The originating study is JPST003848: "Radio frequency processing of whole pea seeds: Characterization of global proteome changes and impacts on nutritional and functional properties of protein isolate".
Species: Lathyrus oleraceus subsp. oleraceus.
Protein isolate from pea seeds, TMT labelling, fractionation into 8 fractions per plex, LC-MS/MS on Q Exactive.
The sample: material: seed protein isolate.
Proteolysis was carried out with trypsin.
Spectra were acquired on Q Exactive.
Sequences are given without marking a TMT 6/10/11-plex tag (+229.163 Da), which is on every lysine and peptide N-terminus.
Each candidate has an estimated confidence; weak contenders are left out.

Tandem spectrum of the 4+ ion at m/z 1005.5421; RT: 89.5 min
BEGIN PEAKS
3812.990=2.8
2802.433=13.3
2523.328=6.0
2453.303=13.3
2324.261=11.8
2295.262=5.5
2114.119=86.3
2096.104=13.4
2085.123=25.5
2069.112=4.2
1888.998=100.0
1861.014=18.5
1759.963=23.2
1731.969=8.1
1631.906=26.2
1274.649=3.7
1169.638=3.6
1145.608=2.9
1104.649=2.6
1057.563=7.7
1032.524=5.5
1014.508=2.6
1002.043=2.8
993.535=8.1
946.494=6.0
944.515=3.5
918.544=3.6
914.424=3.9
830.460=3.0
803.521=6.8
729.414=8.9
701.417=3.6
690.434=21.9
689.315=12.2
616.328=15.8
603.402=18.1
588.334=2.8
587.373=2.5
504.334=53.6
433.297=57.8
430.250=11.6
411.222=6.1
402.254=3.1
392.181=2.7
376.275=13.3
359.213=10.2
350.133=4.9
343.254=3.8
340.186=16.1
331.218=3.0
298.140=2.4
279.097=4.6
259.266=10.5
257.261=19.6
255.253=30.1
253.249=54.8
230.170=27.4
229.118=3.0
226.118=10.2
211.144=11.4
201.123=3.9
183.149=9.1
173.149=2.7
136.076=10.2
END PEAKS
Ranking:
1. EAWLTDSIEKQEPQPLEAYDLVSDLSVAGK (0.99)
Modifications: only the fixed ones
Elemental formula: C172[13C]12H291N38[15N]3O58
Error: -0.1 ppm
Matched intensity: 79%
Species: Pisum sativum
Measured neutral mass: 4018.139 Da
Order taken from the database: D6-S7, P15-L16, A18-D20, V22-S23
Peak assignments: 1888.998 b12, 2114.119 b14, 433.297 y2, 504.334 y3, 230.170 whole tag, 1631.906 b10, 1759.963 b11, 690.434 y5, 1861.014 a12, 603.402 y4, 340.186 internal PLE, 616.328 b3, 2096.104 b14-H2O, 2802.433 b20, 376.275 y1, 2453.303 b17, 689.315 internal PLEAYD, 2324.261 b16, 430.250 b2, 211.144 internal PL, 359.213 b1, 226.118 internal PQ, 136.076 immonium Y, 183.149 internal PL-CO, 729.414 b4, 993.535 b13++, 1731.969 a11, 1057.563 b14++, 803.521 y6, 411.222 internal PLEA, 1032.524 b7, 350.133 internal AYD, 279.097 internal YD, 201.123 internal SI, 1274.649 b9, 701.417 a4, 918.544 y7, 944.515 y16-H2O++, 402.254 a2, 830.460 b5, 229.118 internal DL, 331.218 a1, 1145.608 b8, 588.334 a3, 392.181 internal YDL, 1014.508 b7-H2O, 1104.649 y9